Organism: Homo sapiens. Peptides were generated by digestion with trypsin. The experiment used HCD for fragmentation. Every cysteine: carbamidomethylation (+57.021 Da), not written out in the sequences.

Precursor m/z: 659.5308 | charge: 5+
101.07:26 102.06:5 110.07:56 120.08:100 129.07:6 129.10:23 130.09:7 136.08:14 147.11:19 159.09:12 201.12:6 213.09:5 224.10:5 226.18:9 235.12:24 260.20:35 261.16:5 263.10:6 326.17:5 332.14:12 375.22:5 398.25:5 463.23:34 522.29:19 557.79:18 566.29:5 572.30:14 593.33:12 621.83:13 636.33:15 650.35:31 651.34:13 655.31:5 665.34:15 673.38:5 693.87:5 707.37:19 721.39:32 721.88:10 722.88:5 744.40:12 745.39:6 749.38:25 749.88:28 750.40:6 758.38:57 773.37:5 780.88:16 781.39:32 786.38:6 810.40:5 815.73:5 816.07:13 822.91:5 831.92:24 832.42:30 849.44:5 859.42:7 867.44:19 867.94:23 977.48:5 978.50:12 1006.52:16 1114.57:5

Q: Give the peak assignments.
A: y1 +K at 147.11, y2 +L at 260.20, y3 +D at 375.22, y4 +F at 522.29, y5 +A at 593.33, y6 +G at 650.35, y7 +A at 721.39, y8 +Q at 849.44, y11 +HGA at 1114.57, y11++ at 557.79, y13++ +LW at 707.37, y14++ +M(+15.99) at 780.88, b2 +HP at 235.12, b4 +DL at 463.23, b7 +PLA at 744.40, b9 +VY at 1006.52, b10++ +H at 572.30, b11++ +V at 621.83, b12++ +S at 665.34, b13++ +G at 693.87, b14++ +E at 758.38, b15++ +F at 831.92, b16++ +A at 867.44, b22+++ at 815.73, y1-H2O at 129.10, y1-NH3 at 130.09, y8-NH3 at 832.42, b3-H2O at 332.14, b14-H2O++ at 749.38, b15-H2O++ at 822.91, int. GA at 129.07, int. PD at 213.09, int. FD at 263.10, int. PDL at 326.17, imm(Q) at 101.07, imm(E) at 102.06, imm(H) at 110.07, imm(F) at 120.08, imm(Y) at 136.08, imm(W) at 159.09, b14-H2O++ isotope at 749.88, b16++ isotope at 867.94

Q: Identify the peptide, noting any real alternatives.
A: HPDLPLAVYHVSGEFAM(+15.99)LWHGAQAGAFDLK, probability 99%